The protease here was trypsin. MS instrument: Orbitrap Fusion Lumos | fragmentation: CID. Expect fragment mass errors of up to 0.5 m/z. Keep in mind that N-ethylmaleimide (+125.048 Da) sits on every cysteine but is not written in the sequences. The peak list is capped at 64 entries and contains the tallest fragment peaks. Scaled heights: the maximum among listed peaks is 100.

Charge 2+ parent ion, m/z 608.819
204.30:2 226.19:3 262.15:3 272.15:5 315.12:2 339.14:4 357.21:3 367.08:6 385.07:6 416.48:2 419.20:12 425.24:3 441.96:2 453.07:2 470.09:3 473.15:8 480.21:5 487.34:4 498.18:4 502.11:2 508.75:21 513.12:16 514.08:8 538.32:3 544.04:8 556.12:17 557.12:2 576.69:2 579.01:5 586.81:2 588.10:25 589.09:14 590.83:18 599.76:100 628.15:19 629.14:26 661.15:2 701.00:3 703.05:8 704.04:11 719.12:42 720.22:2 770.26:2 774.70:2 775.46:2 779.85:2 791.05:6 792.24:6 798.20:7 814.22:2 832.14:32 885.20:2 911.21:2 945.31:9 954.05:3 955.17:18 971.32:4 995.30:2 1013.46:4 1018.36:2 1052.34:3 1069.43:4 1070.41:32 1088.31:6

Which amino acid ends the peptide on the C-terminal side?
K, that is, lysine.

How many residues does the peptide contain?
11 residues.

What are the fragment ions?
- 272.15: b3
- 367.08: b4-H2O
- 385.07: b4
- 419.20: y4
- 470.09: a5
- 473.15: y8²⁺
- 480.21: b5-H2O
- 498.18: b5
- 508.75: y9²⁺
- 544.04: y10²⁺
- 556.12: y5
- 557.12: y5 M+1
- 599.76: parent-H2O²⁺
- 661.15: b6
- 719.12: y6
- 720.22: y6 M+1
- 770.26: a7
- 798.20: b7
- 814.22: y7-H2O
- 832.14: y7
- 885.20: b8
- 945.31: y8
- 995.30: b9-H2O
- 1013.46: b9
- 1052.34: b10-H2O
- 1069.43: y10-H2O
- 1070.41: b10

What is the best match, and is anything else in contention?
EAALLYHSQGK
Probability correct: 0.99

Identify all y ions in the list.
y4, y5, y6, y7, y8, y9 and y10.

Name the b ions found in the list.
b3, b4, b5, b6, b7, b8, b9 and b10.

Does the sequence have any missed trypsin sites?
Missed sites: 0.